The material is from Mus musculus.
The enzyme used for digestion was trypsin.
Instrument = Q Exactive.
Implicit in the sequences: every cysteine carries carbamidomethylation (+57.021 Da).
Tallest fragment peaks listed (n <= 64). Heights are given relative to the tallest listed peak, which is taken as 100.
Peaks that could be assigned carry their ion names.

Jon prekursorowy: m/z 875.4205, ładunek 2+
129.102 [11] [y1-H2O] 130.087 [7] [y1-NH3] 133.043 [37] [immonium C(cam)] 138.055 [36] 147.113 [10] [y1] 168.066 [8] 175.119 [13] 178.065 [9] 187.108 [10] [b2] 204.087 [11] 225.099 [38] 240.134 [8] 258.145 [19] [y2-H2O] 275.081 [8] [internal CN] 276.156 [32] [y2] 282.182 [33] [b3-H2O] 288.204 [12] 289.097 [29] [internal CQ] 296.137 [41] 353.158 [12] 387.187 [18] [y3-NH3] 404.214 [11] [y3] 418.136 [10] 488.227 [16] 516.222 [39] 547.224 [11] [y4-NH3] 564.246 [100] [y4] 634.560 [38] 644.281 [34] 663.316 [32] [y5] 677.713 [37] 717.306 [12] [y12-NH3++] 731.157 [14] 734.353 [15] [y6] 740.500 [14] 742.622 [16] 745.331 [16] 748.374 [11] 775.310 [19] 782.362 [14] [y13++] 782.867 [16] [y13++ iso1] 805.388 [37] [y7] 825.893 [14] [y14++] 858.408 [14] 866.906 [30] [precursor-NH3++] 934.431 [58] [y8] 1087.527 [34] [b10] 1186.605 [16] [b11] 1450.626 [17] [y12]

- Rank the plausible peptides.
  VSLCNNKEAAVCQEK (confidence 0.99)

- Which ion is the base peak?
  Peak m/z 564.246 -> y4: the last 4 residues (CQEK), charge 1+.